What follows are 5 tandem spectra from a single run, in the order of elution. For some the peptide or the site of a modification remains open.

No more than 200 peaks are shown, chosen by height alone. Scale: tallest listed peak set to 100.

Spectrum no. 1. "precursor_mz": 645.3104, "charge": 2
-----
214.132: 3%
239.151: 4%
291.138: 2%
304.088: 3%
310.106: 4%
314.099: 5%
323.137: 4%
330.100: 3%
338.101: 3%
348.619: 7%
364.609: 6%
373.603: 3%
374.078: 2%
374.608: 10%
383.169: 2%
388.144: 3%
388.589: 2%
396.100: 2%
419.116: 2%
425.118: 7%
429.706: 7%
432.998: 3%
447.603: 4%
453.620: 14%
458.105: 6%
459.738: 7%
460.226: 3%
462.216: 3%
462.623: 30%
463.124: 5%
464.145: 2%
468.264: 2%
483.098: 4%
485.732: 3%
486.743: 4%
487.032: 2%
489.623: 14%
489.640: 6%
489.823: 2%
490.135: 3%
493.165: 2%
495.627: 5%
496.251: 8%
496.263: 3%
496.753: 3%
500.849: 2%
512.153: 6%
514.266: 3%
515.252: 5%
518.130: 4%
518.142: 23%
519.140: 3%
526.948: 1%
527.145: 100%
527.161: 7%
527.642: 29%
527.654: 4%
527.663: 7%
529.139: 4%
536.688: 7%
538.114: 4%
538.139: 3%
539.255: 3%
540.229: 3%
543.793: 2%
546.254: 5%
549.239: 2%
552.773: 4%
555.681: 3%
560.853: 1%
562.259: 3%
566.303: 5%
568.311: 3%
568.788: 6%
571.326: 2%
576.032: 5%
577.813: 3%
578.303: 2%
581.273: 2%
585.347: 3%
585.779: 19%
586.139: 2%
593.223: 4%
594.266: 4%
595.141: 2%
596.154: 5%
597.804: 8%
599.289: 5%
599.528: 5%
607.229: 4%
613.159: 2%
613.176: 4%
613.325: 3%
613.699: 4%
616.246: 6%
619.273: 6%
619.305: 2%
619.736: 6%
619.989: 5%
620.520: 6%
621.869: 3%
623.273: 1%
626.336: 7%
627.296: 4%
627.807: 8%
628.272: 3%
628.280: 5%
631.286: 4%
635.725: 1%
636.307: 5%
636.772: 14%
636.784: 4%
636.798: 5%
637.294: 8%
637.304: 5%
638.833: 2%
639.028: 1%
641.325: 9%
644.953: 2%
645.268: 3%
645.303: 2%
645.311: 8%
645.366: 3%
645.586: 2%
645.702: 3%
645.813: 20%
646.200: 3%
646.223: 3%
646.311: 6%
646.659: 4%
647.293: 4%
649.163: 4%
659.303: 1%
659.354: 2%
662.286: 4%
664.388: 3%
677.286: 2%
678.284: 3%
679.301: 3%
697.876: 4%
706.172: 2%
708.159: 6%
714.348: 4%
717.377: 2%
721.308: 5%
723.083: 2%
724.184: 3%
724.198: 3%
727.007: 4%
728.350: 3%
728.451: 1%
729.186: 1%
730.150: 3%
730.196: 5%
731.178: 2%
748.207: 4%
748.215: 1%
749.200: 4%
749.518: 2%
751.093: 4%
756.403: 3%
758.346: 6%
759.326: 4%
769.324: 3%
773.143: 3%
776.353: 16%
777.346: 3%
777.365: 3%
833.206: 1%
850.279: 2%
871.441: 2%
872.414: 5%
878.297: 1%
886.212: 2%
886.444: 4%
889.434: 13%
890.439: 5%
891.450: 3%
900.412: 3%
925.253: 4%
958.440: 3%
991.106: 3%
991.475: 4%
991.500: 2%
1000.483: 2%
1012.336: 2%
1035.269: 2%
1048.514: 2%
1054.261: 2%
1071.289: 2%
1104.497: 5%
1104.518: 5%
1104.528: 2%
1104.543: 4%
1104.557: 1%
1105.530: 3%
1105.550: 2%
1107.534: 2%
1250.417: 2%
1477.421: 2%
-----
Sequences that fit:
  GQGGTLVDRGDNT	90%
Molecular formula: C50H84N18O22
Bond coverage: 6 of 12
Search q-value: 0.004
Species: Mus musculus
Assignments: 383.169 -> b5-H2O | 388.144 -> y4-H2O | 486.743 -> y9-H2O++ | 496.251 -> b6-H2O | 514.266 -> b6 | 515.252 -> y10-H2O++ | 552.773 -> y11++ | 562.259 -> y5 | 585.779 -> b12++ | 613.325 -> b7 | 636.307 -> prec-H2O++ | 636.798 -> prec-NH3++ | 637.304 -> prec-NH3++ M+1 | 645.311 -> prec++ | 677.286 -> y6 | 728.350 -> b8 | 758.346 -> y7-H2O | 759.326 -> y7-NH3 | 776.353 -> y7 | 871.441 -> y8-H2O | 872.414 -> y8-NH3 | 889.434 -> y8 | 890.439 -> y8 M+1 | 891.450 -> y8 M+2 | 1104.518 -> y11

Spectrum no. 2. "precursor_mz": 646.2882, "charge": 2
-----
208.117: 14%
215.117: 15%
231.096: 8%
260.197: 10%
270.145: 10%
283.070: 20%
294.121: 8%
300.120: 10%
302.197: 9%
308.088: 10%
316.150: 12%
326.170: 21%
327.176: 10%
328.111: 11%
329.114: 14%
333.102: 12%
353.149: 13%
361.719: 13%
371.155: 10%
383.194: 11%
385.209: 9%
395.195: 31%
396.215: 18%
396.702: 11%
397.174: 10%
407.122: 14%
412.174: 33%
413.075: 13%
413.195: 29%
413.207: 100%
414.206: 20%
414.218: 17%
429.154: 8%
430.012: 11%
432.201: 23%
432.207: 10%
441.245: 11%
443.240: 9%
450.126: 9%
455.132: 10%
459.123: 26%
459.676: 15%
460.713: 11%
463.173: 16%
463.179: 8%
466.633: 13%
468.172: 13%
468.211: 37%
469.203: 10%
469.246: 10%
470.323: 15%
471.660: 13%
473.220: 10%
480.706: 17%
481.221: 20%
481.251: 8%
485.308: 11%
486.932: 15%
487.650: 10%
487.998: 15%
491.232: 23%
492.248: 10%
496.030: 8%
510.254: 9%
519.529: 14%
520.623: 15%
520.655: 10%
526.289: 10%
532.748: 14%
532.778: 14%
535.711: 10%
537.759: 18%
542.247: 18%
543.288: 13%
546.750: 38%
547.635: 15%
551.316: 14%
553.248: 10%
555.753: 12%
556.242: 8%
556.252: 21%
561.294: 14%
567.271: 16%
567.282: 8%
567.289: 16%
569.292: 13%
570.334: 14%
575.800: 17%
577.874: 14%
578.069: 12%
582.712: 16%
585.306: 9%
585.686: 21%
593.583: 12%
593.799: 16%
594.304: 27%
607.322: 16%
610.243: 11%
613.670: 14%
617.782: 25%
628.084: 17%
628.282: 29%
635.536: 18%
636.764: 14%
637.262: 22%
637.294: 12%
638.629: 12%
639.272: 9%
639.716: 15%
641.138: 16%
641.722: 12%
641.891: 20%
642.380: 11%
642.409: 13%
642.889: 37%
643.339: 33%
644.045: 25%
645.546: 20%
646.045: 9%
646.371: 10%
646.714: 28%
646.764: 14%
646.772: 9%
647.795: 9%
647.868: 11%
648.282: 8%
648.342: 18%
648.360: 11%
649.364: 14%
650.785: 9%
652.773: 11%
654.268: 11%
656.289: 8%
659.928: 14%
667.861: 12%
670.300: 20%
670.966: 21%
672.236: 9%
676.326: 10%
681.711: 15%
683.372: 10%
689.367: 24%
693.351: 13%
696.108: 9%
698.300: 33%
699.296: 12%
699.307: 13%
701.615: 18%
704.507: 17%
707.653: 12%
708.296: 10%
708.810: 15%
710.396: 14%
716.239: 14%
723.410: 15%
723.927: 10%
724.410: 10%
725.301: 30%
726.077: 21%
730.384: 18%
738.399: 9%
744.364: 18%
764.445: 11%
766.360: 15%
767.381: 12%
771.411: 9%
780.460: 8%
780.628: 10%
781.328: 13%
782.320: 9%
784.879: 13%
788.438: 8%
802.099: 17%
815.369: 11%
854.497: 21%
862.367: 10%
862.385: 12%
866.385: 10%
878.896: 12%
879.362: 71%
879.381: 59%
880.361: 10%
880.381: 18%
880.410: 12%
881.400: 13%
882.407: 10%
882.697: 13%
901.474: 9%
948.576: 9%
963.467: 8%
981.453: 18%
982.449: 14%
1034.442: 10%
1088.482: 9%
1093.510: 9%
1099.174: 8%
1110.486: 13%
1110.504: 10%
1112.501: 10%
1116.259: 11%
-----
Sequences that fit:
  PEVSPGPTDTEY	98%
Molecular formula: C56H82N12O23
Bond coverage: 7 of 11
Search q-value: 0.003
Species: Mus musculus
Assignments: 326.170 -> b3 | 327.176 -> b3 M+1 | 385.209 -> a4 | 395.195 -> b4-H2O | 412.174 -> y3 | 413.207 -> b4 | 414.206 -> b4 M+1 | 492.248 -> b5-H2O | 510.254 -> b5 | 567.271 -> b6 | 610.243 -> y5-H2O | 637.294 -> prec-H2O++ | 725.301 -> y6 | 782.320 -> y7 | 862.385 -> b9-H2O | 879.381 -> y8 | 880.381 -> y8 M+1 | 880.410 -> b9 | 981.453 -> b10 | 982.449 -> b10 M+1 | 1110.486 -> b11

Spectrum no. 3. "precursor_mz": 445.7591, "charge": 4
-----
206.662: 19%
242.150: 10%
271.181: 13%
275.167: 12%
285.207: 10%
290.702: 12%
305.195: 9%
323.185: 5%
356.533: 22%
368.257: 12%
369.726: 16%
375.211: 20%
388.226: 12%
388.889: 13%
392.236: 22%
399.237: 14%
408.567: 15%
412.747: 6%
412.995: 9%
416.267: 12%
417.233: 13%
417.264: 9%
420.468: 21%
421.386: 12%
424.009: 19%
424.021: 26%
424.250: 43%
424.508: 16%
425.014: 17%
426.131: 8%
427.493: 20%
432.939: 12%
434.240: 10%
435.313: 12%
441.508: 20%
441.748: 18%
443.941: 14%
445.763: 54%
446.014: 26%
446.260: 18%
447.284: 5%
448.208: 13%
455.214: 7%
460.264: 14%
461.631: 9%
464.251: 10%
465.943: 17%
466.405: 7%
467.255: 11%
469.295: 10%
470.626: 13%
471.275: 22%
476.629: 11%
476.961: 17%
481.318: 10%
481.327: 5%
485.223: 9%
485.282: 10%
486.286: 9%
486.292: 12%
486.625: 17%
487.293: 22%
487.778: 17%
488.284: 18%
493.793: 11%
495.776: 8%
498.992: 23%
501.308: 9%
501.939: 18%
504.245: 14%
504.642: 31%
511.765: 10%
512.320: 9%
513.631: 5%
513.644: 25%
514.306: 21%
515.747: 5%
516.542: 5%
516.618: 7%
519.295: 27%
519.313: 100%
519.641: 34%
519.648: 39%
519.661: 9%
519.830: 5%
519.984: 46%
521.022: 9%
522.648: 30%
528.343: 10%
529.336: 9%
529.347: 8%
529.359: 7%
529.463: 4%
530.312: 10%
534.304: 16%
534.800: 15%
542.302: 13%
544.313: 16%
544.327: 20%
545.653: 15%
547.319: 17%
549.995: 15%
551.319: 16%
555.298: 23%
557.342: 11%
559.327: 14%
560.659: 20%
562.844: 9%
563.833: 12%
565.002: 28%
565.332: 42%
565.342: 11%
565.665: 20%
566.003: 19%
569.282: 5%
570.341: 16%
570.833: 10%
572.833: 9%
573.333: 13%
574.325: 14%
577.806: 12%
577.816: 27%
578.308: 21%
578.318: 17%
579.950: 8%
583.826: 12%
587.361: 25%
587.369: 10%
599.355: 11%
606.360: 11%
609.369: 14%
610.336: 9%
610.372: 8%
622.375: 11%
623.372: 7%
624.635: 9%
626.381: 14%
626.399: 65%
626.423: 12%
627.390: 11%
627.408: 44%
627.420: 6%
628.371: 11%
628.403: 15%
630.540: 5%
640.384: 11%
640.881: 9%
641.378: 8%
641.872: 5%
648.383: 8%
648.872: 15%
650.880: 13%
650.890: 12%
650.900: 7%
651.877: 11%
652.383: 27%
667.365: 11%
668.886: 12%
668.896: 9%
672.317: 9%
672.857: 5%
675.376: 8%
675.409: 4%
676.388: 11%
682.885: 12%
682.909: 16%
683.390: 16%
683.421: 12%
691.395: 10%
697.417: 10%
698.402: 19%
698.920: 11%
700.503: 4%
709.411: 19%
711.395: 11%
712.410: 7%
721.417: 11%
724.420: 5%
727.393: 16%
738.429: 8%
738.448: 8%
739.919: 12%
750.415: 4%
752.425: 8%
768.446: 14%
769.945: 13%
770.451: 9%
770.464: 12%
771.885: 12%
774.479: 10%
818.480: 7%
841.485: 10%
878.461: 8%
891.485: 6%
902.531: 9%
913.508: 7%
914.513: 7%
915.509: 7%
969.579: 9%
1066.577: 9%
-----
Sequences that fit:
  SHVRGVGTRGFPLRLQ	99%
Molecular formula: C78H130N28O20
Bond coverage: 9 of 15
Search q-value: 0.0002
Species: Mus musculus
Assignments: 242.150 -> y2-H2O | 305.195 -> y5-NH3++ | 399.237 -> y3-NH3 | 416.267 -> y3 | 441.508 -> prec-NH3++++ | 445.763 -> prec++++ | 446.014 -> prec++++ M+1 | 446.260 -> prec++++ M+2 | 467.255 -> b9-NH3++ | 485.282 -> y8-NH3++ | 486.292 -> y13+++ | 486.625 -> y13+++ M+1 | 495.776 -> b10-NH3++ | 512.320 -> y4-NH3 | 519.313 -> y14+++ | 519.648 -> y14+++ M+1 | 519.984 -> y14+++ M+2 | 544.327 -> y9++ | 563.833 -> y10-H2O++ | 565.002 -> y15+++ | 565.332 -> y15+++ M+1 | 565.665 -> y15+++ M+2 | 566.003 -> y15+++ M+3 | 572.833 -> y10++ | 577.816 -> b11++ | 578.318 -> b11++ M+1 | 609.369 -> y5-NH3 | 610.372 -> y5-NH3 M+1 | 622.375 -> y11++ | 626.399 -> y5 | 627.408 -> y5 M+1 | 650.880 -> y12++ | 675.376 -> b7-H2O | 682.885 -> b13++ | 683.390 -> b13++ M+1 | 752.425 -> b14-NH3++ | 769.945 -> y14-NH3++ | 770.451 -> y14-NH3++ M+1 | 969.579 -> y8-NH3

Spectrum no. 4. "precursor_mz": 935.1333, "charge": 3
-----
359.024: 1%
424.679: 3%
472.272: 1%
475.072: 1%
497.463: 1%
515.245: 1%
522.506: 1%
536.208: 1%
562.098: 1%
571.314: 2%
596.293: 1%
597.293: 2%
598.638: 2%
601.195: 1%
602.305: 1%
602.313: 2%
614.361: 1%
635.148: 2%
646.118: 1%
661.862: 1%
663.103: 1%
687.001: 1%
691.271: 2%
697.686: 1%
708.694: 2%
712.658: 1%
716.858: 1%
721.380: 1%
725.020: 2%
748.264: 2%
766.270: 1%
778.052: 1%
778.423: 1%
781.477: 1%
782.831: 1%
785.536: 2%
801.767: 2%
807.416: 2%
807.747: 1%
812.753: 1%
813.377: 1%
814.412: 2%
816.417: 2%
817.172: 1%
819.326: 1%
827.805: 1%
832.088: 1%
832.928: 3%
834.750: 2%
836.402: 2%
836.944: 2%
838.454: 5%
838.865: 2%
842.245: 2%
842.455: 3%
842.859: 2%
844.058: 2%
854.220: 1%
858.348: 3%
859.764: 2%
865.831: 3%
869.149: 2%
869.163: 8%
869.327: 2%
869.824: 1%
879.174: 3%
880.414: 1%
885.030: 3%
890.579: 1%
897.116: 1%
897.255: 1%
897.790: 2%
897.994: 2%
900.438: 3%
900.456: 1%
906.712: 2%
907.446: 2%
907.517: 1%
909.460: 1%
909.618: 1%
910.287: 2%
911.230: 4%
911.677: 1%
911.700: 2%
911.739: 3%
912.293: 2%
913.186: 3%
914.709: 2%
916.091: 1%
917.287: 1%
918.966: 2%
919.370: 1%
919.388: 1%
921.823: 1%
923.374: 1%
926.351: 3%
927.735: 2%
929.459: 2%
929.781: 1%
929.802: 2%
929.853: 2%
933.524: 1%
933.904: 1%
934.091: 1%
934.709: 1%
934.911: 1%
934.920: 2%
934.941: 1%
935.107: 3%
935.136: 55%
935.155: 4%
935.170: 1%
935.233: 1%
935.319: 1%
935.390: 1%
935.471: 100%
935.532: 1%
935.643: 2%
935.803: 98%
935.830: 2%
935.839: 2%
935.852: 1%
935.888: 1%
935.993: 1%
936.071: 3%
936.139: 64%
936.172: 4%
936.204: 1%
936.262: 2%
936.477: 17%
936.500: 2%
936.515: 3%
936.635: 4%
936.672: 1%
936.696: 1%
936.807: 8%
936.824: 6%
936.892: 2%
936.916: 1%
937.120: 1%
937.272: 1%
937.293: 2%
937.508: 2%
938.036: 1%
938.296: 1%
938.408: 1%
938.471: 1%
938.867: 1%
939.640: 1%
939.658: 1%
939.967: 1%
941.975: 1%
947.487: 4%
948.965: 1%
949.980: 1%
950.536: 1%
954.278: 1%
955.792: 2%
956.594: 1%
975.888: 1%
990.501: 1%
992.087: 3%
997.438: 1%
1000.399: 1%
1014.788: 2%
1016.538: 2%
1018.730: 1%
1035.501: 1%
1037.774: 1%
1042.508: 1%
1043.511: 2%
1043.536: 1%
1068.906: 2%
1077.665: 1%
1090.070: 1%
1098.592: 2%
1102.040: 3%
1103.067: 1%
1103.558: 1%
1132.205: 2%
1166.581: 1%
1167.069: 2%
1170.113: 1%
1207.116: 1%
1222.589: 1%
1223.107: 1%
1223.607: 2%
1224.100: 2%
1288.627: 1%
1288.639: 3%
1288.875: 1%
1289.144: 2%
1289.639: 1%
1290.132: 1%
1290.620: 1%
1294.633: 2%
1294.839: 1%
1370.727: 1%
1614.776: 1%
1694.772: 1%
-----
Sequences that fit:
  NIMIEPQSTRKAQDFHWLTRSNM	60%
Assignments: 596.293 -> y9++ | 721.380 -> y6 | 897.116 -> y22+++ | 907.446 -> y7 | 929.459 -> prec-NH3+++ | 929.802 -> prec-NH3+++ M+1 | 935.136 -> prec+++ | 948.965 -> b16++ | 1102.040 -> y18++ | 1166.581 -> y19++ | 1223.107 -> y20++ | 1223.607 -> y20++ M+1 | 1224.100 -> y20++ M+2 | 1288.639 -> y21++ | 1289.144 -> y21++ M+1 | 1289.639 -> y21++ M+2 | 1290.132 -> y21++ M+3

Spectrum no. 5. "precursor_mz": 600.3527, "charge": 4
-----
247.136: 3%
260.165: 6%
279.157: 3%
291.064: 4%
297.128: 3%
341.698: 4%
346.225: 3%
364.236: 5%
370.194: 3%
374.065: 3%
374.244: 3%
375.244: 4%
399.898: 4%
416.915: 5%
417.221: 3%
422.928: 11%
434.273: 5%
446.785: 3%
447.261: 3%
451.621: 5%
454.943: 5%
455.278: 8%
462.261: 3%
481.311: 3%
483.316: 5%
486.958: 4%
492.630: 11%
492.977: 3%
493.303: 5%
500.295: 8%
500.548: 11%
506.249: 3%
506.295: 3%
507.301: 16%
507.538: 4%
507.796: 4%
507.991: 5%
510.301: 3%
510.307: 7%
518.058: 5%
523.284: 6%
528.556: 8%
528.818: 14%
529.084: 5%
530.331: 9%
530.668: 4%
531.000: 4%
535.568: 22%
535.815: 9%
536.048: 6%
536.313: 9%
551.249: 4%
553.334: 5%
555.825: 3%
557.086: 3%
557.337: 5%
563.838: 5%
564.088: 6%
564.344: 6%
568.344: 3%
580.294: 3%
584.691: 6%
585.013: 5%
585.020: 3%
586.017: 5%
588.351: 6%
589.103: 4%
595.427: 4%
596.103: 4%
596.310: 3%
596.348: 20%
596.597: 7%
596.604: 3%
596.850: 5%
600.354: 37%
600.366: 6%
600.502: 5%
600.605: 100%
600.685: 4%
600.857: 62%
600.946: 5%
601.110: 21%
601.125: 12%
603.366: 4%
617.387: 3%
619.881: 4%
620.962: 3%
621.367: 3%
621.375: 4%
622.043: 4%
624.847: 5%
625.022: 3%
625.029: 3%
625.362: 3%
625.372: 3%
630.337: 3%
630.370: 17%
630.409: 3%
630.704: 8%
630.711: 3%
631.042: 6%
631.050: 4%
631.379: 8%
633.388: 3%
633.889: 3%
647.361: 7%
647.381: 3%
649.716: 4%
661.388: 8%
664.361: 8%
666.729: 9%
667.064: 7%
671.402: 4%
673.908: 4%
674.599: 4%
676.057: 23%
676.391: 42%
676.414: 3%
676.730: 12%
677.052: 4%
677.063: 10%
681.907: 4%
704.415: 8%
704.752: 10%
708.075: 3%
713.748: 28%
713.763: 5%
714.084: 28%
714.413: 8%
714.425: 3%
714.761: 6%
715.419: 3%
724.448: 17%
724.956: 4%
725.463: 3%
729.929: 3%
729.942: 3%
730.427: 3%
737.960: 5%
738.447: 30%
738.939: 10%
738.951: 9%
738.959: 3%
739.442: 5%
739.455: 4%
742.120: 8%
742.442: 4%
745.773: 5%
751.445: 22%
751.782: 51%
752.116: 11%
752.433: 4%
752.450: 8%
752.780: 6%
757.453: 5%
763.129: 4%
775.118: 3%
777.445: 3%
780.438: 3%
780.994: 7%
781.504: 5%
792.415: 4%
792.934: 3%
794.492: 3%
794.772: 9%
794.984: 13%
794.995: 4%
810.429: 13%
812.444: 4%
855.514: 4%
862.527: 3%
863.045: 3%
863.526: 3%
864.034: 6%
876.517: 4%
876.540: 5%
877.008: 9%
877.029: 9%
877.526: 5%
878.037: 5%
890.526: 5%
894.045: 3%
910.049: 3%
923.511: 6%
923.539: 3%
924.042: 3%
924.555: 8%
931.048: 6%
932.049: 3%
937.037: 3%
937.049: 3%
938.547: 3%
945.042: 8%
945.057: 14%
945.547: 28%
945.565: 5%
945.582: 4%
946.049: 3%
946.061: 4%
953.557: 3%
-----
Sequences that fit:
  [Acetyl]-AEARKRRELLPLIYHHLLQ	90%
Molecular formula: C109H180N34O27
Bond coverage: 9 of 18
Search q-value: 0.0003
Species: Mus musculus
Assignments: 260.165 -> y2 | 364.236 -> HLL internal | 447.261 -> b7-NH3++ | 454.943 -> b11+++ | 455.278 -> b11+++ M+1 | 462.261 -> y7++ | 492.630 -> b12+++ | 510.307 -> y4 | 530.331 -> b13+++ | 530.668 -> b13+++ M+1 | 531.000 -> b13+++ M+2 | 584.691 -> b14+++ | 585.020 -> b14+++ M+1 | 596.103 -> prec-NH3++++ | 600.354 -> prec++++ | 600.605 -> prec++++ M+1 | 600.857 -> prec++++ M+2 | 601.110 -> prec++++ M+3 | 630.337 -> y5-NH3 | 630.370 -> b15+++ | 630.704 -> b15+++ M+1 | 631.042 -> b15+++ M+2 | 631.379 -> b15+++ M+3 | 633.388 -> b10++ | 633.889 -> b10++ M+1 | 647.361 -> y5 | 676.057 -> b16+++ | 676.391 -> b16+++ M+1 | 676.730 -> b16+++ M+2 | 677.063 -> b16+++ M+3 | 681.907 -> b11++ | 713.748 -> b17+++ | 714.084 -> b17+++ M+1 | 714.413 -> b17+++ M+2 | 714.425 -> b17+++ M+2 | 714.761 -> b17+++ M+3 | 729.929 -> b12-NH3++ | 730.427 -> b12-NH3++ M+1 | 738.447 -> b12++ | 738.951 -> b12++ M+1 | 739.455 -> b12++ M+2 | 751.445 -> b18+++ | 751.782 -> b18+++ M+1 | 752.116 -> b18+++ M+2 | 752.450 -> b18+++ M+3 | 794.984 -> b13++ | 810.429 -> y6 | 876.517 -> b14++ | 923.511 -> y7 | 945.042 -> b15++

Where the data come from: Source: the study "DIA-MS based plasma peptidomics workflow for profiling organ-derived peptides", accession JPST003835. Origin (species): Mus musculus. Sample details: material: liver; extract: endogenous peptide extract. No protease step here; the peptides were measured undigested. Source instrument: timsTOF HT.